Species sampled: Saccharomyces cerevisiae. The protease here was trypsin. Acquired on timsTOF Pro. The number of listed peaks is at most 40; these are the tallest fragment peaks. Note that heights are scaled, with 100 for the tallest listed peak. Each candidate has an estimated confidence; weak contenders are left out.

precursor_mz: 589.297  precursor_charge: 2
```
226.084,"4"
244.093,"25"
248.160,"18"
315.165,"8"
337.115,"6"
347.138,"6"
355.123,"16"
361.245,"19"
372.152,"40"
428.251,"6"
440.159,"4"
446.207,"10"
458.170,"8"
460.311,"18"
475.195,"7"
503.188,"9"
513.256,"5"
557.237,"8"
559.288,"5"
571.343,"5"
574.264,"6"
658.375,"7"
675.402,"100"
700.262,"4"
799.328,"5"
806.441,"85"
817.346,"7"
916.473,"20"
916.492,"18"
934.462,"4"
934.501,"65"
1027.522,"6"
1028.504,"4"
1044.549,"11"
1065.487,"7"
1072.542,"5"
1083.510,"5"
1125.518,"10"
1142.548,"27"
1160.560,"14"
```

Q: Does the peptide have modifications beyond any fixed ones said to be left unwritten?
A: Negative.

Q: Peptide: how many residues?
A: Residues: 10.

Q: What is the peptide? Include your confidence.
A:
1. DQQMSQVITK - confident, 99%

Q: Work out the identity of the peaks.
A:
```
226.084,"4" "b2-H2O"
244.093,"25" "b2"
248.160,"18" "y2"
315.165,"8" "SQV internal"
337.115,"6" "unassigned"
347.138,"6" "QMS internal"
355.123,"16" "b3-NH3"
361.245,"19" "y3"
372.152,"40" "b3"
428.251,"6" "SQVI internal"
440.159,"4" "unassigned"
446.207,"10" "MSQV internal"
458.170,"8" "unassigned"
460.311,"18" "y4"
475.195,"7" "a4"
503.188,"9" "b4"
513.256,"5" "unassigned"
557.237,"8" "unassigned"
559.288,"5" "unassigned"
571.343,"5" "y5-NH3"
574.264,"6" "unassigned"
658.375,"7" "y6-NH3"
675.402,"100" "y6"
700.262,"4" "b6-H2O"
799.328,"5" "b7-H2O"
806.441,"85" "y7"
817.346,"7" "b7"
916.473,"20" "unassigned"
916.492,"18" "y8-H2O"
934.462,"4" "unassigned"
934.501,"65" "y8"
1027.522,"6" "unassigned"
1028.504,"4" "unassigned"
1044.549,"11" "y9-H2O"
1065.487,"7" "unassigned"
1072.542,"5" "unassigned"
1083.510,"5" "unassigned"
1125.518,"10" "unassigned"
1142.548,"27" "unassigned"
1160.560,"14" "unassigned"
```